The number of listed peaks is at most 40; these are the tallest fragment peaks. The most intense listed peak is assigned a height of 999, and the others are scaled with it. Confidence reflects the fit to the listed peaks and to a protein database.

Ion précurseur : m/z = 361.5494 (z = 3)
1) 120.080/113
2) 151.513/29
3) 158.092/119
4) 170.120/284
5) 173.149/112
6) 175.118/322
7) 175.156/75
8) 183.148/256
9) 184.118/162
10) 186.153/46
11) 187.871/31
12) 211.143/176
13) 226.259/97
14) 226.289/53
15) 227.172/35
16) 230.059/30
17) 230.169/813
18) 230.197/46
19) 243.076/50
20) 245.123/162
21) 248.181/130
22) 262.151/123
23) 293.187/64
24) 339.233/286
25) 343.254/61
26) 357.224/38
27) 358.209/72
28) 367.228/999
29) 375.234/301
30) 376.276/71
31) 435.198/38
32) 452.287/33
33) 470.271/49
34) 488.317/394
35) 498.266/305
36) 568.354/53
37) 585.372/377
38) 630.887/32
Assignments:
y1-NH3+ 158.092
y1+ 175.118
internal-PL-CO 183.148
b1++ 184.118
internal-PL 211.143
whole tag 230.169
y2-NH3+ 245.123
y2+ 262.151
y5++ 293.187
a1+ 339.233
y3-H2O+ 357.224
y3-NH3+ 358.209
b1+ 367.228
y3+ 375.234
a2+ 470.271
y4+ 488.317
b2+ 498.266
y5-NH3+ 568.354
y5+ 585.372
Suggested sequence: (+229.16)-HMPLLSR - 99%
Chemical formula: C45[13C]4H84N13[15N]O11S; Precursor error: -0.5 ppm; Bond coverage: 6 of 6; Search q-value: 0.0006; Protein match: Lysine-specific demethylase 2A (KDM2A, Q9Y2K7); Position in protein: 1062-1068; Measured neutral mass: 1081.626 Da

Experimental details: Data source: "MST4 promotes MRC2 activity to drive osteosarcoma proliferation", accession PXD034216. Derived from Homo sapiens. Recorded for this sample: strain: SaOS-2; material: osteosarcoma cells; tmt mix: MST4 overexpression and empty vector control, three replicates each. Digestion enzyme: trypsin. How were the spectra acquired? On Orbitrap Fusion, using HCD.